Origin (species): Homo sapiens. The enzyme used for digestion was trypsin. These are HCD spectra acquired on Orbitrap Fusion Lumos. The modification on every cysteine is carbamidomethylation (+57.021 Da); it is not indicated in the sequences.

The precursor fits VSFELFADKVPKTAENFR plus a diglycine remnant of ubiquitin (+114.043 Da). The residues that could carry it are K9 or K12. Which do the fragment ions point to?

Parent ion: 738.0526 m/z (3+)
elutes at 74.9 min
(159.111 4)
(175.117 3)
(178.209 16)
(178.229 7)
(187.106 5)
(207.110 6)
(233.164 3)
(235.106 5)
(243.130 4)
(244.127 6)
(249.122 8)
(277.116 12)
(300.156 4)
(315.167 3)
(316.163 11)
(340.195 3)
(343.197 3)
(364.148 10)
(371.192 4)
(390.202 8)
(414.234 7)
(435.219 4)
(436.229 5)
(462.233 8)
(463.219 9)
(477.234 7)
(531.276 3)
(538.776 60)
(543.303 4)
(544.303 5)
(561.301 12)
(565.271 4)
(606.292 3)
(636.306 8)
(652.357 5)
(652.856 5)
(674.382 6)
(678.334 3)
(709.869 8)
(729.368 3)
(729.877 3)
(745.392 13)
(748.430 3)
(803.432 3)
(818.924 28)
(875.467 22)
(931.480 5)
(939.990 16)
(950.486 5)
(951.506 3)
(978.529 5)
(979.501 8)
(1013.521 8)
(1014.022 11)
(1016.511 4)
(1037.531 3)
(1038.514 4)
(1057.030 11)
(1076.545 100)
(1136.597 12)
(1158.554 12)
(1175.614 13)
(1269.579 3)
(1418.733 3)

The site is K12: VSFELFADKVPK(gg)TAENFR. What is seen for y8++ at 538.776, y8+ at 1076.545 and y9+ at 1175.614 fits K12 and does not fit K9.

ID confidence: confident, 99%
Interpreted peaks: y1+ 175.117; y3+ 436.229; y4+ 565.271; y5+ 636.306; y7+ 979.501; y8+ 1076.545; y8++ 538.776; y9+ 1175.614; y10++ 652.357; y11+ 1418.733; y11++ 709.869; y12++ 745.392; y13++ 818.924; y14++ 875.467; y15++ 939.990; y16++ 1013.521; y17++ 1057.030; b2+ 187.106; b4+ 463.219; b9+ 1037.531; b10+ 1136.597; y15-NH3++ 931.480; b3-H2O+ 316.163; b12-NH3++ 729.877; a2+ 159.111; a4+ 435.219; SF internal 235.106; DK internal 244.127; FE-CO internal 249.122; FE internal 277.116; ADK internal 315.167; PK(gg) internal 340.195; DKV internal 343.197; SFE internal 364.148; FEL internal 390.202; ADKV internal 414.234; FADK internal 462.233; SFEL internal 477.234; y10++ iso1 652.856; y16++ iso1 1014.022